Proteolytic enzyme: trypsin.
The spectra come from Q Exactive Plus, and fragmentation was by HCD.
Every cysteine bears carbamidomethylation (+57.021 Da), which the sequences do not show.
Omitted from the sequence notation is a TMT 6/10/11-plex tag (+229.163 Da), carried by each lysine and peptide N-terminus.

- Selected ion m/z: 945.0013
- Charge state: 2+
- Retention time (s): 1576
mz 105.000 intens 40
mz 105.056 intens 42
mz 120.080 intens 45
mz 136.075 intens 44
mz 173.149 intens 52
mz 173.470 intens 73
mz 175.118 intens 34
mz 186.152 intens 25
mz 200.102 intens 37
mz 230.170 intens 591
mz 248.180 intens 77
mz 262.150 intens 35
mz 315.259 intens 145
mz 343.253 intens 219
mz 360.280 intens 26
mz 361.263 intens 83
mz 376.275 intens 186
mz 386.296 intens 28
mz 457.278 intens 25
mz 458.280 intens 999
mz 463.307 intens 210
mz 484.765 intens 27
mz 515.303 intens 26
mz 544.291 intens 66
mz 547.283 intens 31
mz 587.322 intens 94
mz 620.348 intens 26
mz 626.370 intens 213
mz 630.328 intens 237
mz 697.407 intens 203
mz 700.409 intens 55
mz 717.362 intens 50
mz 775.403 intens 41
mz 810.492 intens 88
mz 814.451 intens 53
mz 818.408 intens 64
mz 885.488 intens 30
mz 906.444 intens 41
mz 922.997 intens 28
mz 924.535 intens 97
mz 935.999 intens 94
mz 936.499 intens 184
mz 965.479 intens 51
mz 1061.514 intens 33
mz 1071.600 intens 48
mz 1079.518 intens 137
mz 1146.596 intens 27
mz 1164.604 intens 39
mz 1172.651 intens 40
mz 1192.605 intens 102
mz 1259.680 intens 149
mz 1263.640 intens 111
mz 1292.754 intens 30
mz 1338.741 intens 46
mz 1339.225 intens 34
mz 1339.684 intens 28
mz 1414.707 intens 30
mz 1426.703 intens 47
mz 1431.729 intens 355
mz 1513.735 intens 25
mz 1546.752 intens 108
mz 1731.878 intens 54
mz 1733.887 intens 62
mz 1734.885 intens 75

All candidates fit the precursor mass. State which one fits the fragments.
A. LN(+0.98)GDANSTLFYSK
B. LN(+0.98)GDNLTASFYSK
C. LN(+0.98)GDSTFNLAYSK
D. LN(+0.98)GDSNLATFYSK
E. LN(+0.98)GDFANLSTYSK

Choice C (LN(+0.98)GDSTFNLAYSK).

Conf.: very strong
Fragment matches: 120.080 is imm F, 136.075 is imm Y, 230.170 is whole tag, 315.259 is a1+, 343.253 is b1+, 376.275 is y1+, 458.280 is b2+, 463.307 is y2+, 515.303 is b3+, 626.370 is y3+, 630.328 is b4+, 697.407 is y4+, 717.362 is b5+, 810.492 is y5+, 818.408 is b6+, 924.535 is y6+, 935.999 is precursor-H2O++, 936.499 is precursor-NH3++, 965.479 is b7+, 1061.514 is b8-H2O+, 1071.600 is y7+, 1079.518 is b8+, 1164.604 is a9+, 1172.651 is y8+, 1192.605 is b9+, 1259.680 is y9+, 1263.640 is b10+, 1414.707 is y11-NH3+, 1426.703 is b11+, 1431.729 is y11+, 1513.735 is b12+, 1546.752 is y12+